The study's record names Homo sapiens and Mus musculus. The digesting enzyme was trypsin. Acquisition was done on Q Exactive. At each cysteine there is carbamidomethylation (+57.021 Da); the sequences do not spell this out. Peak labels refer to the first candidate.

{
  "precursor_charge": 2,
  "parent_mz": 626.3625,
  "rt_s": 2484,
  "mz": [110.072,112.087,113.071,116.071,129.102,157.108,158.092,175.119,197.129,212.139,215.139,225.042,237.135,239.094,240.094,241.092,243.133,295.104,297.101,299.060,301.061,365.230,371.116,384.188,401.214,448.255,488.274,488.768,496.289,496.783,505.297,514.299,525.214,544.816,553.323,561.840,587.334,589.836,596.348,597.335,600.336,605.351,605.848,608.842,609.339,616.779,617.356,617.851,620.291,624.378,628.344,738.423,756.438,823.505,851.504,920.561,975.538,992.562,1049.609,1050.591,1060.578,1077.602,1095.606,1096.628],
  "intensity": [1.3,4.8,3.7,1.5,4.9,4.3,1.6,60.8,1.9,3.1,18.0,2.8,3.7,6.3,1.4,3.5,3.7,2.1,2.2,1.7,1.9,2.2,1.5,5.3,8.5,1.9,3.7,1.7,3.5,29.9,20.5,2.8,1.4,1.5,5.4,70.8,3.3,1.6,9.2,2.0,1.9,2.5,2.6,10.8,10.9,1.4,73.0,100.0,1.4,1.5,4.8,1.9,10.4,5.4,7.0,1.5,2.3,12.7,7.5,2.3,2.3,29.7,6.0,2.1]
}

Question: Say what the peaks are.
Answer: parent-NH3++ (617.85); parent-H2O++ (617.36); y9++ (561.84); y1 (175.12); y8-NH3++ (496.78); b9 (1077.60); y8++ (505.30); a2 (215.14); y8-NH3 (992.56); y6 (756.44); y3 (401.21); a9 (1049.61); b7 (851.50); y9-NH3++ (553.32); y3-NH3 (384.19); y5 (628.34); Imm-R-NH3 (112.09); y1-H2O (157.11); b2 (243.13); b4 (496.29); y4 (514.30); b9-NH3 (1060.58); b6 (738.42); y7-NH3++ (448.26); y1-NH3 (158.09); b5 (624.38)

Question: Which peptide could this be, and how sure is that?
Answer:
1. ELPRKNLPER: 99%

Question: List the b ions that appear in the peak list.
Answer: b2, b4, b5, b6, b7 and b9.

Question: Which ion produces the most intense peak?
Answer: The ion at m/z 617.851 is parent-NH3++, corresponding to the whole peptide after loss of ammonia.